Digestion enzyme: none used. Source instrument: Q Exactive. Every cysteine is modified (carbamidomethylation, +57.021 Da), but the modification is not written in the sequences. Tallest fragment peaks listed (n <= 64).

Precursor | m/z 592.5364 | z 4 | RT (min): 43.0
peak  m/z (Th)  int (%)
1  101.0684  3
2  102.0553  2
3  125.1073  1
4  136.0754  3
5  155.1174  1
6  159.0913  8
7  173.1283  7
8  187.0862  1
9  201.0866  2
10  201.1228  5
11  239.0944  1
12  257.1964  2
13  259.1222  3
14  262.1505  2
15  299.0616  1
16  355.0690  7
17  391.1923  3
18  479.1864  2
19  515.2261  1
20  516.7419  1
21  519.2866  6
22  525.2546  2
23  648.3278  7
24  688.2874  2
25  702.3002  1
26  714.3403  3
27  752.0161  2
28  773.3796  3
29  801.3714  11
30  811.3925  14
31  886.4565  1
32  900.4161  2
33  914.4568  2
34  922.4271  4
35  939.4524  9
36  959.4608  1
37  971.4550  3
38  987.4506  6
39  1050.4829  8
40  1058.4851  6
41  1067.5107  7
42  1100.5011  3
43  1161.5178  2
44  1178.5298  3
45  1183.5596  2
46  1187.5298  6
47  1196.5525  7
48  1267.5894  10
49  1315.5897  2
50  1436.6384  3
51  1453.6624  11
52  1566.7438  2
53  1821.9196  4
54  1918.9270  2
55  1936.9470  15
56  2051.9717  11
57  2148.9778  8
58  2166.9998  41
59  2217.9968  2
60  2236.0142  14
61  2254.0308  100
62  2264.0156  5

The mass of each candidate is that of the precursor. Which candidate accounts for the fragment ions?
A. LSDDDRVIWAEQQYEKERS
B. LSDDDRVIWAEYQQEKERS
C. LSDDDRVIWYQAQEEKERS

A (LSDDDRVIWAEQQYEKERS). Tally of matched b and y ions: 21 for A, 19 for B and 17 for C.

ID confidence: near certain
Interpreted peaks: y2 = 262.1505 | y3 = 391.1923 | y4 = 519.2866 | y5 = 648.3278 | y6 = 811.3925 | y7 = 939.4524 | y8 = 1067.5107 | y9 = 1196.5525 | y10 = 1267.5894 | y11 = 1453.6624 | y12 = 1566.7438 | y14 = 1821.9196 | y15 = 1936.9470 | y16 = 2051.9717 | y17 = 2166.9998 | y18 = 2254.0308 | y18³⁺ = 752.0161 | b2 = 201.1228 | b6 = 702.3002 | b7 = 801.3714 | b8 = 914.4568 | y7-NH3 = 922.4271 | y8-NH3 = 1050.4829 | y8-H2O²⁺ = 525.2546 | y9-H2O = 1178.5298 | y11-NH3 = 1436.6384 | y15-H2O = 1918.9270 | y17-H2O = 2148.9778 | y18-H2O = 2236.0142 | a2 = 173.1283 | a7 = 773.3796 | a8 = 886.4565 | internal-AE = 201.0866 | internal-WAEQ = 515.2261 | E immonium = 102.0553 | Y immonium = 136.0754 | W immonium = 159.0913